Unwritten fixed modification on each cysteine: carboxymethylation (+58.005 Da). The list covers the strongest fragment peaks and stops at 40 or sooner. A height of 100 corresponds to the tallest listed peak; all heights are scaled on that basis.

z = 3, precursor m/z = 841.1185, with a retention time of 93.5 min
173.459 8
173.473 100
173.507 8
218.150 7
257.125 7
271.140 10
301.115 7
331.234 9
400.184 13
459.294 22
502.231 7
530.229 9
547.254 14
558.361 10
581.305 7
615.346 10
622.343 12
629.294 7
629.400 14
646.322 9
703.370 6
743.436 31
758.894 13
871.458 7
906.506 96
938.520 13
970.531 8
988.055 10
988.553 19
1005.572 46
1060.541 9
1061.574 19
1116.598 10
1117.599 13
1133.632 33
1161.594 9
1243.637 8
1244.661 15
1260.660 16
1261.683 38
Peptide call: VGNEFVTKGQTVQQVYNAVGALAK
Assignment confidence: high, 99%
Molecular formula: C112H181N31O35
Calculated monoisotopic mass: 2520.3336 Da
Precursor error: +0.0 ppm
Share of listed intensity explained: 74%
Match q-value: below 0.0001
Assignments:
218.150 → y2
257.125 → int. QQ
271.140 → b3
301.115 → int. GNE
331.234 → y3
400.184 → b4
459.294 → y5
530.229 → b5-NH3
547.254 → b5
558.361 → y6
581.305 → b11++
629.294 → b6-NH3
629.400 → y7
646.322 → b6
743.436 → y8
758.894 → b14++
906.506 → y9
938.520 → y18++
988.055 → y19++
988.553 → y10-NH3
1005.572 → y10
1060.541 → b10
1116.598 → y11-NH3
1117.599 → y21-NH3++
1133.632 → y11
1161.594 → b11
1243.637 → b12-NH3
1244.661 → y12-NH3
1260.660 → b12
1261.683 → y12

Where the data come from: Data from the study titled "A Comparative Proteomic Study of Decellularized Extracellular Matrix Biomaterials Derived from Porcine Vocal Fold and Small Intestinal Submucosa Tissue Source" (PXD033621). organism=Sus scrofa. Experimental condition: material: vocal fold; treatment: decellularized. Proteins were subjected to digestion with trypsin. For these measurements the instrument was Orbitrap Fusion.